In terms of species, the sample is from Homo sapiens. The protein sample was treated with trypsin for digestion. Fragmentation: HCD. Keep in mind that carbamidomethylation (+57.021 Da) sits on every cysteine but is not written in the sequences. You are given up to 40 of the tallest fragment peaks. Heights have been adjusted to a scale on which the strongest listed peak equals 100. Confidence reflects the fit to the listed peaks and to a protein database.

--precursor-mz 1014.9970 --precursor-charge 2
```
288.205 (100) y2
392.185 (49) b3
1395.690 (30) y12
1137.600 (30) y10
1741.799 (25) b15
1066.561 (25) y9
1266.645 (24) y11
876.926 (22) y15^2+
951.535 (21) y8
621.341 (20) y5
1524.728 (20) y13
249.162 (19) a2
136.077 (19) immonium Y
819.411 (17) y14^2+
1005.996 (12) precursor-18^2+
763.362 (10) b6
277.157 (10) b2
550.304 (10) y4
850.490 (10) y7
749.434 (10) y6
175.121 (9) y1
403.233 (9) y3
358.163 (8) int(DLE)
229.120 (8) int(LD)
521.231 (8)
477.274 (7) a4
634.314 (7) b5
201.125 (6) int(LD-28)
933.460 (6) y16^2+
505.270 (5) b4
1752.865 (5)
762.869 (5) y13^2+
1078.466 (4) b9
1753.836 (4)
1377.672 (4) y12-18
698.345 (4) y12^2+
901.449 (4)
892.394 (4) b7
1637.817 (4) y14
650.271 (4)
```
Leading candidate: YLDLEEEADTTKAFDLR - almost certain
Precursor error: +5.3 ppm
Share of listed intensity explained: 96%
Bond coverage: 16 of 16
From protein: BAG family molecular chaperone regulator 5 (BAG5, Q9UL15)
Residues: 255-271
Species: Homo sapiens